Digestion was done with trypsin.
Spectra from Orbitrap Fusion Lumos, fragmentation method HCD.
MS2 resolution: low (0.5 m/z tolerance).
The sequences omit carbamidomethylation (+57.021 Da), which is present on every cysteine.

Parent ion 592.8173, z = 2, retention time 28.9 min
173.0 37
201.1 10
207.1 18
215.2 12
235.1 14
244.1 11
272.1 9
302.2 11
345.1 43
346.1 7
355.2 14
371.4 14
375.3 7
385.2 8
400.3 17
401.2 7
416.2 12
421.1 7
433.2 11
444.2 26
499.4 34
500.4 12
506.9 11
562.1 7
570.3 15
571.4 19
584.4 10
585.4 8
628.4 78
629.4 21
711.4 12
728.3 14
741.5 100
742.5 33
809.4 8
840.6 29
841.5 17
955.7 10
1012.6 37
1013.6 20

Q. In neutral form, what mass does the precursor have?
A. Applying (m/z − 1.00728) × 2 yields 1183.620 Da.

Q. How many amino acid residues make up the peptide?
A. 10 amino acid residues.

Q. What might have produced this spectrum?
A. [Carbamyl]-EGDVIEVRPK
Confidence: very likely

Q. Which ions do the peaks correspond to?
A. b1 (173.0), y2 (244.1), b3 (345.1), y6++ (371.4), y3 (400.3), a4 (416.2), y7++ (421.1), b4 (444.2), y4 (499.4), y4 isotope (500.4), y9++ (506.9), y5 (628.4), y5 isotope (629.4), y6 (741.5), y6 isotope (742.5), y7 (840.6), y7 isotope (841.5), y8 (955.7), y9 (1012.6), y9 isotope (1013.6)

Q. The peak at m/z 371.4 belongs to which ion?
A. m/z 371.4 = y6++; the last 6 residues (IEVRPK), charge 2+.

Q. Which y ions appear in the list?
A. y2, y3, y4, y5, y6, y7, y8 and y9.

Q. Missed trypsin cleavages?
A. There are none.